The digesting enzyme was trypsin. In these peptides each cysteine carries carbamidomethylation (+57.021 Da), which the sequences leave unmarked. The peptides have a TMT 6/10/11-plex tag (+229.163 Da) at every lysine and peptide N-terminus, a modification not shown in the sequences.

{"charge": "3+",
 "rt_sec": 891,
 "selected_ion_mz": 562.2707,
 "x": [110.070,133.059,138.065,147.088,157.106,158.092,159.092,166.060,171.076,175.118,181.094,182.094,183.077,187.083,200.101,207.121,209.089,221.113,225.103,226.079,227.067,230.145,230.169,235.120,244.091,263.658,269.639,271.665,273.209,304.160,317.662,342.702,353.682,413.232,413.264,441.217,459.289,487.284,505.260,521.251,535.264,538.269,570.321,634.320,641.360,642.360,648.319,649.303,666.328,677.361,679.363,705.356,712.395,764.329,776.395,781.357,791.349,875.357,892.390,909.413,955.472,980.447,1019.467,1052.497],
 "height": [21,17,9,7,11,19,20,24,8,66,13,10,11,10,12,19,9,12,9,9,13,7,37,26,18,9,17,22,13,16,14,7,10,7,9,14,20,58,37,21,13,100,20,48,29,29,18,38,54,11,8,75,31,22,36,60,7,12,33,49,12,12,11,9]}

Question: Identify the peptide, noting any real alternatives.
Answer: AWM(+15.99)AAQDQPHER
Confidence: 99%
Alternatives: none found

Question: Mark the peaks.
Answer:
  110.070 imm. H
  157.106 y1-H2O
  158.092 y1-NH3
  159.092 imm. W
  175.118 y1
  200.101 internal AQ
  207.121 internal PH-CO
  221.113 y3++
  230.169 whole tag
  235.120 internal PH
  244.091 internal QD
  269.639 y4++
  273.209 a1
  304.160 y2
  441.217 y3
  459.289 a2
  487.284 b2
  521.251 y4-NH3
  538.269 y4
  570.321 b3-CH4SO
  634.320 b3
  641.360 b4-CH4SO
  648.319 y5-H2O
  649.303 y5-NH3
  666.328 y5
  677.361 a4
  705.356 b4
  712.395 b5-CH4SO
  764.329 y6-NH3
  776.395 b5
  781.357 y6
  892.390 y7-NH3
  909.413 y7
  955.472 b7-CH4SO
  980.447 y8
  1019.467 b7

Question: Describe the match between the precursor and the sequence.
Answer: The calculated m/z comes out at 562.2736, for an error of -5.2 ppm.

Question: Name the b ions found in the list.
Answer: b2, b3, b4, b5 and b7.

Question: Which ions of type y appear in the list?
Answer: y1, y2, y3, y4, y5, y6, y7 and y8.